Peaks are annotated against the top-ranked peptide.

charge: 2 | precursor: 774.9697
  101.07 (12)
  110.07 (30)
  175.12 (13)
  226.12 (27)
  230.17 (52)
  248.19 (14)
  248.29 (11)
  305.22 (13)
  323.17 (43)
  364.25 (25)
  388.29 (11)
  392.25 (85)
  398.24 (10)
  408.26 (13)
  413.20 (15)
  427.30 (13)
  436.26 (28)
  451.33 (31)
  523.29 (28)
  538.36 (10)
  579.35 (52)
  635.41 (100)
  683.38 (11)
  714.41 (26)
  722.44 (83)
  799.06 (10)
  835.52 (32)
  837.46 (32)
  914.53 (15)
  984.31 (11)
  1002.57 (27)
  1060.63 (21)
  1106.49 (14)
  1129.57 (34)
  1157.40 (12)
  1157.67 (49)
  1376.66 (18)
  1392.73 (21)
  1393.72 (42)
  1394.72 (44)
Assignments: 451.33 is y1 | 538.36 is y2 | 635.41 is y3 | 722.44 is y4 | 835.52 is y5 | 1060.63 is y7 | 1157.67 is y8 | 579.35 is y8 2+ | 392.25 is b1 | 714.41 is b4 | 914.53 is b6 | 364.25 is a1 | 226.12 is internal-PQ | 323.17 is internal-PPQ | 436.26 is internal-PPQI | 523.29 is internal-PPQIS | 101.07 is immonium Q | 305.22 is intact tag
Sequences that fit:
#1 [TMTpro]-SPPQISPSK[TMTpro] (confident, 99%)
PTMs: a TMTpro tag on the N-terminus and a TMTpro tag on K9
Elemental formula: C57[13C]14H119N13[15N]4O20
Mass error: +5.2 ppm
Matched intensity: 60%
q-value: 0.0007
Protein match: BCAS3 microtubule associated cell migration factor (Bcas3, Q8CCN5)
Species: Mus musculus
Measured neutral mass: 1547.925 Da
Stretches of unproven order: P3-Q4

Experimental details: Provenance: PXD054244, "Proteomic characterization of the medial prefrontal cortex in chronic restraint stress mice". Sample source (organism): Mus musculus. Sample details: material: medial prefrontal cortex. Digestion enzyme: trypsin. What were the spectra measured on? Orbitrap Fusion Lumos.